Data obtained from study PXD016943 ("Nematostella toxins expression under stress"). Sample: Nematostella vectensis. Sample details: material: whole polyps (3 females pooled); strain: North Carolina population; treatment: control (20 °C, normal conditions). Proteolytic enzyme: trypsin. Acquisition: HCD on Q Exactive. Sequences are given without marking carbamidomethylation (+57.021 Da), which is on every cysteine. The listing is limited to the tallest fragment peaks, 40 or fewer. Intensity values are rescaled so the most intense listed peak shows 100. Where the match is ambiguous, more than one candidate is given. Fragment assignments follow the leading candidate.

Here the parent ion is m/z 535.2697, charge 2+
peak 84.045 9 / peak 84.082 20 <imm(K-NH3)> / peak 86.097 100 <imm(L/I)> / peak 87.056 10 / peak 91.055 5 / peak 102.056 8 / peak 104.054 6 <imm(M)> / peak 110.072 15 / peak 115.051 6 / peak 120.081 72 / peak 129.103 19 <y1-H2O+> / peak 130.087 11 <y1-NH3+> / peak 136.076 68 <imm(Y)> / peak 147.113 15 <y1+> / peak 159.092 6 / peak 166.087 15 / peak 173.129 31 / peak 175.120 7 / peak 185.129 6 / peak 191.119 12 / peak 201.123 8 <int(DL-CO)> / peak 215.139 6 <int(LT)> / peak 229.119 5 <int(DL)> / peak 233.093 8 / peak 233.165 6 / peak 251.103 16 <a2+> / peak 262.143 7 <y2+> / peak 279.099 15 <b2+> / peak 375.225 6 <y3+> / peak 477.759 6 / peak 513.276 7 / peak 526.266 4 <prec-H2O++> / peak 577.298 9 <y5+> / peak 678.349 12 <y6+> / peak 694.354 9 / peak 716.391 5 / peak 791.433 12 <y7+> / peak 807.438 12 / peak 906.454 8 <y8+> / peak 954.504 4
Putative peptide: YDLTAMIDK
ID confidence: firm
Modified residues: none
Precursor mass error: +8.1 ppm
Explained intensity: 57%
Bond coverage: 7 of 8
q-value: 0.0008
Taxon: Nematostella vectensis
Neutral mass: 1068.525 Da
Order taken from the database: A5-M6